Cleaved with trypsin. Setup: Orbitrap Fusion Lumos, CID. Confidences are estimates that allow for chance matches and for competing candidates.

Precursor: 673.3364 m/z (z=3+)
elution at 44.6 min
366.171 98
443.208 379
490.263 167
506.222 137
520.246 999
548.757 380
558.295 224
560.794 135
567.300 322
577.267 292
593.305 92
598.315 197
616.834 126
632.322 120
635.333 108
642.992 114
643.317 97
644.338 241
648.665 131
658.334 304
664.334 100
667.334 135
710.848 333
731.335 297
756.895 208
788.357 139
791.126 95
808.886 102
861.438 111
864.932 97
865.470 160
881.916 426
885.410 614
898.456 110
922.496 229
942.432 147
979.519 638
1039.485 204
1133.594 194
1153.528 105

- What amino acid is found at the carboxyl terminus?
  Arginine (R).

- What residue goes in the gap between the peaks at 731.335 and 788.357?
  It works out to 57.022, which fits glycine (G) (residue mass 57.021).

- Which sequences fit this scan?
  - VRPGGMPGLGGPGPGPGASEDR [0.99]

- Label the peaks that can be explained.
  y11(2+) = 520.246; b11 = 979.519; y9 = 885.410; y20(2+) = 881.916; y12(2+) = 548.757; y9(2+) = 443.208; y16(2+) = 710.848; b13(2+) = 567.300; y7 = 731.335; b15(2+) = 644.338; b10 = 922.496; b13-H2O(2+) = 558.295; b18(2+) = 756.895; y11 = 1039.485; b6 = 598.315; b13 = 1133.594; b11(2+) = 490.263; b9 = 865.470; y10 = 942.432; y8 = 788.357; y4 = 506.222; precursor-H2O(3+) = 667.334; b15-H2O(2+) = 635.333; y13 = 1153.528; y7(2+) = 366.171; b20(2+) = 864.932

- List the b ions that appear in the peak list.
  b6, b9, b10, b11, b13, b15, b18 and b20.

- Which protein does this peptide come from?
  SR-related and CTD-associated factor 4 (Scaf4, Q7TSH6), residues 955 to 976.

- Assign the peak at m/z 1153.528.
  Assignment for m/z 1153.528: y13, i.e. the last 13 residues (GGPGPGPGASEDR), charge 1+.

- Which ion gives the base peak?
  Peak at m/z 520.246, assigned y11(2+): the last 11 residues (PGPGPGASEDR), charge 2+.